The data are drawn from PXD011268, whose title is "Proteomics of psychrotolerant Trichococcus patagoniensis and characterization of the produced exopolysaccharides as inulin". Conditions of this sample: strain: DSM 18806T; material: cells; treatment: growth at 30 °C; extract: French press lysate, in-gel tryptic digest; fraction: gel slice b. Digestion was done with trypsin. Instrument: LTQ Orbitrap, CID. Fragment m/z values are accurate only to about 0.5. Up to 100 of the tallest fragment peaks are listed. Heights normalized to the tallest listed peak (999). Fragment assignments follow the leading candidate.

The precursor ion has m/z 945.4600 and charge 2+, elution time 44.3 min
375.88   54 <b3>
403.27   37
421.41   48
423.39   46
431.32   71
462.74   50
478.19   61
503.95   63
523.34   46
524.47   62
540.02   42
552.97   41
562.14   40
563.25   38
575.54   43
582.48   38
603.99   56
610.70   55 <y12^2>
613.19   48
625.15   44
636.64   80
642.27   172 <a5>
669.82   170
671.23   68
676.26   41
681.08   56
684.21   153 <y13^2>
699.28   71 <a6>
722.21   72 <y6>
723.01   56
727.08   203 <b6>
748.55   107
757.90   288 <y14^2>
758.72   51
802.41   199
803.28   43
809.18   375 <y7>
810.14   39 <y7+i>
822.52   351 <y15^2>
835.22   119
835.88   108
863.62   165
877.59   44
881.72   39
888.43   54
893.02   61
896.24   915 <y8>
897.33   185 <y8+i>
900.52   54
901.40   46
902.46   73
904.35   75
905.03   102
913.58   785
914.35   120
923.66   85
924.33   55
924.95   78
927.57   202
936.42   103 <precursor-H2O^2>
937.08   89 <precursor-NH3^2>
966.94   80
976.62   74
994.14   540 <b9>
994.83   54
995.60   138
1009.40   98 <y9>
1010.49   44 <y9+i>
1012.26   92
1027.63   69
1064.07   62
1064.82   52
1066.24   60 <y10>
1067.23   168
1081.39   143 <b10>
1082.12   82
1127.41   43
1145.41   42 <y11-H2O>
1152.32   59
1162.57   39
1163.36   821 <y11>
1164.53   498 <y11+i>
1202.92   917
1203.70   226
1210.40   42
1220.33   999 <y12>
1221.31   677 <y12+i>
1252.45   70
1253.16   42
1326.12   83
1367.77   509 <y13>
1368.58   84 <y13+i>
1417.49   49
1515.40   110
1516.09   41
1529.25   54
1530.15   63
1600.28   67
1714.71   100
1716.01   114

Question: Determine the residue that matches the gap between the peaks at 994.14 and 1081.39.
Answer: Taking the difference yields 87.25, in agreement with serine (S), residue mass 87.03.

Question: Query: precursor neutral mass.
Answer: 1888.905 Da, where the mass equals 2 times (m/z − 1.00728).

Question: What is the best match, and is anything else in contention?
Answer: FVEFFGPGLSSM[Oxidation]TLADR 99%

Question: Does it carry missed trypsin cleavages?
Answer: Zero missed sites.

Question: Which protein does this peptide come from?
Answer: Aconitate hydratase (C8U37_101223, A0A2T5IRD3), residues 285 to 301.

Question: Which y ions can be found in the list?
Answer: y6, y7, y8, y9, y10, y11, y12, y13, y14 and y15.

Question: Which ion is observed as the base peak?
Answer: m/z 1220.33: y12, the last 12 residues (GPGLSSMTLADR), charge 1+.